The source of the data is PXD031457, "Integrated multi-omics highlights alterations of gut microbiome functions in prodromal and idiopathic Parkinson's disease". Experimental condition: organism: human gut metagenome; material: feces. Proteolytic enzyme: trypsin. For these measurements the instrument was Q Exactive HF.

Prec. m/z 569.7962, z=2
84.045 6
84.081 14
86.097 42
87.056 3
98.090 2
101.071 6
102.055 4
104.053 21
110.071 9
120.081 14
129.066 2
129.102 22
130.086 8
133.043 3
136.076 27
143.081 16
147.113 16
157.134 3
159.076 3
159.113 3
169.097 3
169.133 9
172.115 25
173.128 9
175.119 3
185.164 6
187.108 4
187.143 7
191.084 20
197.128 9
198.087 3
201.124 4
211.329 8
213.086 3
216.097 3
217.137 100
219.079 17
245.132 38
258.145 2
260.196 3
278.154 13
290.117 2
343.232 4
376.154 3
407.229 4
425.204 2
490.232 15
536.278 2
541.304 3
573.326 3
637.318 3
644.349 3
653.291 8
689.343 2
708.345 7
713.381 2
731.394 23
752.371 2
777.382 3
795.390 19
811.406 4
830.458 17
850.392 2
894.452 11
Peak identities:
84.045  Imm-E-H2O
84.081  Imm-K-NH3
86.097  Imm-L/I
102.055  Imm-E
104.053  Imm-M
129.102  y1-H2O
130.086  y1-NH3
147.113  y1
159.076  internal SA
159.113  internal VS-CO
169.097  internal VS-H2O
187.108  internal VS
217.137  a2
245.132  b2
258.145  internal VSA
260.196  y2
343.232  y3-CH4SO
407.229  y3
536.278  y4
573.326  y5-CH4SO
637.318  y5
731.394  y7-CH4SO
777.382  y7-H2O
795.390  y7
830.458  y8-CH4SO
894.452  y8
Sequences that fit: {"MLVSATEM(ox)LK": "99%"}
Mods: oxidation on M8; Chemical formula: C48H87N11O16S2; Calculated mass: 1137.5774 Da; Precursor error: +0.4 ppm; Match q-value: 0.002; Observed mass: 1137.578 Da